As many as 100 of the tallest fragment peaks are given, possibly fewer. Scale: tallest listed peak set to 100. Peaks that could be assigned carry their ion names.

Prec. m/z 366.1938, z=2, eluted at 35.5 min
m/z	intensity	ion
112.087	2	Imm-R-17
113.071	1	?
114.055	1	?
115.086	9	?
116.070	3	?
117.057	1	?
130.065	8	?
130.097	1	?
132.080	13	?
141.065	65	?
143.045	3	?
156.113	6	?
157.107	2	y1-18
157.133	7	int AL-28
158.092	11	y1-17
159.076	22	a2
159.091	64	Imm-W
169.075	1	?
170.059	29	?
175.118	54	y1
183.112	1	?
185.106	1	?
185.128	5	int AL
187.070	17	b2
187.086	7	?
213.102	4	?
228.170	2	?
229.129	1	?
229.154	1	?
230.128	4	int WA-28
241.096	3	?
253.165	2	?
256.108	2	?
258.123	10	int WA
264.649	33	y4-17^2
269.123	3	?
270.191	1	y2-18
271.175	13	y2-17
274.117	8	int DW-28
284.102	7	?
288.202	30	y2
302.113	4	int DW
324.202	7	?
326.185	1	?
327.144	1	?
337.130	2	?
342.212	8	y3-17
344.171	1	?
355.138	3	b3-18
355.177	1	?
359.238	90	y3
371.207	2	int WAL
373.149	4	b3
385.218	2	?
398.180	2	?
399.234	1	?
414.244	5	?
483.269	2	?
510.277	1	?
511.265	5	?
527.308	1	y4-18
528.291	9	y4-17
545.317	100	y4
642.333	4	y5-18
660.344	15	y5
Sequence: ADWALR, probability 0.99
Bond coverage: 5 of 5
Residues whose order the peaks leave open: none

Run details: Sample: Homo sapiens. enzyme=trypsin. Tandem mass spectra were obtained by HCD.